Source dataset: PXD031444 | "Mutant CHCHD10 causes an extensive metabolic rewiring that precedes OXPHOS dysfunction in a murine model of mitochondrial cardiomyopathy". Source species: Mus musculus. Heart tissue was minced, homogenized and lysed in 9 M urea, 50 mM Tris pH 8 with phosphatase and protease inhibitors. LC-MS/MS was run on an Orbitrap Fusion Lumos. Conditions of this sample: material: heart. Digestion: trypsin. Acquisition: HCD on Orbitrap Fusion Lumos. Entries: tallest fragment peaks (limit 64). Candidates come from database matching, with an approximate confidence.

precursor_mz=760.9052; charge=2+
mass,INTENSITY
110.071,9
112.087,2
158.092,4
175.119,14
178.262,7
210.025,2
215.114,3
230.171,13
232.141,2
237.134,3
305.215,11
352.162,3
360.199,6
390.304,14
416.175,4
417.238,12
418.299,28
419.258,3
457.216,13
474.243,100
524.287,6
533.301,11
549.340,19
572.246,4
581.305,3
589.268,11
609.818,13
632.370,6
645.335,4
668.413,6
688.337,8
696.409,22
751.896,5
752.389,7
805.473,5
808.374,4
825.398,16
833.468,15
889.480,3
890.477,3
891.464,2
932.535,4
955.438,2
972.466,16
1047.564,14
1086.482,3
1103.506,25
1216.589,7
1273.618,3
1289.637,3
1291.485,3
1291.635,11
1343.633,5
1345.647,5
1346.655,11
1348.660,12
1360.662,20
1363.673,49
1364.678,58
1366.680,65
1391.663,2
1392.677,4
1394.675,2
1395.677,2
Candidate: (+304.21)-LMFHVDNGAGR
Match confidence: confident
Chemical formula: C60[13C]7H106N18[15N]2O18S | Calculated monoisotopic mass: 1519.7890 Da | Error: +4.5 ppm | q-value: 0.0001 | Protein: Laminin subunit alpha-2 (Lama2, Q60675) | Species: Mus musculus | Neutral mass: 1519.796 Da
Fragment ions: imm(H) 110.071, imm(R-NH3) 112.087, y1-NH3+ 158.092, y1+ 175.119, y2-NH3+ 215.114, y2+ 232.141, int. HV 237.134, tag ion 305.215, int. HVD 352.162, y4+ 360.199, a1+ 390.304, int. MFH 416.175, b1+ 418.299, y5-NH3+ 457.216, y5+ 474.243, b6++ 524.287, b2+ 549.340, y6-NH3+ 572.246, b7++ 581.305, y6+ 589.268, b8++ 609.818, b9++ 645.335, a3+ 668.413, y7+ 688.337, b3+ 696.409, precursor-H2O++ 751.896, precursor-NH3++ 752.389, a4+ 805.473, y8-NH3+ 808.374, y8+ 825.398, b4+ 833.468, b5+ 932.535, y9-NH3+ 955.438, y9+ 972.466, b6+ 1047.564, y10-NH3+ 1086.482, y10+ 1103.506